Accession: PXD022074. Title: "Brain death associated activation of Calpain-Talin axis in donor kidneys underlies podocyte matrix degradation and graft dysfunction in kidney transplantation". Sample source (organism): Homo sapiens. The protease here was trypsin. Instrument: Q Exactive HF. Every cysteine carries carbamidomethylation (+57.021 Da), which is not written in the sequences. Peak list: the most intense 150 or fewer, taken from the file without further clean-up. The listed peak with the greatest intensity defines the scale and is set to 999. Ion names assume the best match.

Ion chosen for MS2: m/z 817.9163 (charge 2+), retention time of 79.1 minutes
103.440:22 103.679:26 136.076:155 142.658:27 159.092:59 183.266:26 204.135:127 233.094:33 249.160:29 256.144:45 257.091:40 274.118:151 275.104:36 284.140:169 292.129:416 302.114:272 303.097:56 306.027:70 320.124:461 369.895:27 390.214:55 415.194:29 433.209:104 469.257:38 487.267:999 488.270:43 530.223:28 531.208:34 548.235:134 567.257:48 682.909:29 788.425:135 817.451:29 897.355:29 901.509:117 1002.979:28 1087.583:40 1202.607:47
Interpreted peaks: y2 = 204.14 | y3 = 390.21 | y4 = 487.27 | y7 = 788.43 | y8 = 901.51 | y9 = 1087.58 | y10 = 1202.61 | b2 = 320.12 | b3 = 433.21 | b4 = 548.24 | y4-H2O = 469.26 | b2-H2O = 302.11 | b2-NH3 = 303.10 | b3-H2O = 415.19 | b4-H2O = 530.22 | b4-NH3 = 531.21 | a2 = 292.13 | int PW-CO = 256.14 | int PW = 284.14 | imm Y = 136.08 | imm W = 159.09 | y4 13C = 488.27
Ranked matches:
* (ac)-NYLDWLTSIPWGK (favoured, 70%)